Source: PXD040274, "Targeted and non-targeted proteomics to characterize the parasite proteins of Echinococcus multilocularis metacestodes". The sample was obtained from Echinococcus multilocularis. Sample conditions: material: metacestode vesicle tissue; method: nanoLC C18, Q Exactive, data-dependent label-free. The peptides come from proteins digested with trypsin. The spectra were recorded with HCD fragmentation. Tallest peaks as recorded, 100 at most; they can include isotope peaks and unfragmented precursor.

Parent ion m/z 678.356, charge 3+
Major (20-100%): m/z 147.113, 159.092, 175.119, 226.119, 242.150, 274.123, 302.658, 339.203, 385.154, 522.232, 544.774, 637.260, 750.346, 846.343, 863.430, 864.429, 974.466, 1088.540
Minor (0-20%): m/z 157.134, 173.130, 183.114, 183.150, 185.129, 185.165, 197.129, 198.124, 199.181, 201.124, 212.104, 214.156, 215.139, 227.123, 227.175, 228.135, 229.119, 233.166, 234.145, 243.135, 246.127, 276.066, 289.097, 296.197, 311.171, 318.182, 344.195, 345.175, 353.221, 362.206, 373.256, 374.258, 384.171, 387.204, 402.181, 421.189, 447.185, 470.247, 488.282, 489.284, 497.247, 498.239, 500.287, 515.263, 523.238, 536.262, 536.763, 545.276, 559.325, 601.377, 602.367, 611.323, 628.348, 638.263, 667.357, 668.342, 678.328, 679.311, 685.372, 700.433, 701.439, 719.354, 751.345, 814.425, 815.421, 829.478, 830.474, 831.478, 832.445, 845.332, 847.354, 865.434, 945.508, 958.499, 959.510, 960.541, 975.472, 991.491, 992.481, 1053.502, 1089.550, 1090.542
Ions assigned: 147.113 (y1) | 234.145 (y2) | 362.206 (y3) | 522.232 (y4) | 637.260 (y5) | 750.346 (y6) | 863.430 (y7) | 991.491 (y8) | 1088.540 (y9) | 544.774 (y9++) | 242.150 (b2) | 402.181 (b3) | 515.263 (b4) | 628.348 (b5) | 685.372 (b6) | 832.445 (b7) | 344.195 (y3-H2O) | 345.175 (y3-NH3) | 974.466 (y8-NH3) | 536.262 (y9-NH3++) | 384.171 (b3-H2O) | 385.154 (b3-NH3) | 497.247 (b4-H2O) | 498.239 (b4-NH3) | 611.323 (b5-NH3) | 667.357 (b6-H2O) | 668.342 (b6-NH3) | 814.425 (b7-H2O) | 214.156 (a2) | 198.124 (internal PQ-CO) | 199.181 (internal II-CO) | 201.124 (internal LD-CO) | 226.119 (internal PQ) | 227.175 (internal II) | 229.119 (internal LD) | 246.127 (internal LC(cam)-CO) | 274.123 (internal LC(cam)) | 276.066 (internal DC(cam)) | 289.097 (internal C(cam)Q) | 318.182 (internal IGF) | 339.203 (internal LPQ) | 387.204 (internal LC(cam)I) | 500.287 (internal LC(cam)II) | 227.123 (internal PQ isotope) | 523.238 (y4 isotope) | 536.763 (y9-NH3++ isotope) | 545.276 (y9++ isotope) | 638.263 (y5 isotope) | 751.345 (y6 isotope) | 815.421 (b7-H2O isotope) | 864.429 (y7 isotope) | 865.434 (y7 2nd isotope) | 975.472 (y8-NH3 isotope) | 1089.550 (y9 isotope)
Proposed sequence: QLC(cam)IIGFLPQLLDC(cam)QSK
Certainty: 0.99
Formula: C90H149N23O26S2
Matched intensity: 68%
Bond coverage: 15 of 16
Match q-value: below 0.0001
Protein match: protein disulfide-isomerase (EmuJ_001002700, A0A068YG56)
Protein's organism: Echinococcus multilocularis
Measured neutral mass: 2032.046 Da
Stretches of unproven order: Q1-L2
Apparently also in the isolation window: GHYTEGAELIEEVLDVVR [z=3] - 175.119 (y1) | 373.256 (y3) | 488.282 (y4) | 700.433 (y6) | 829.478 (y7)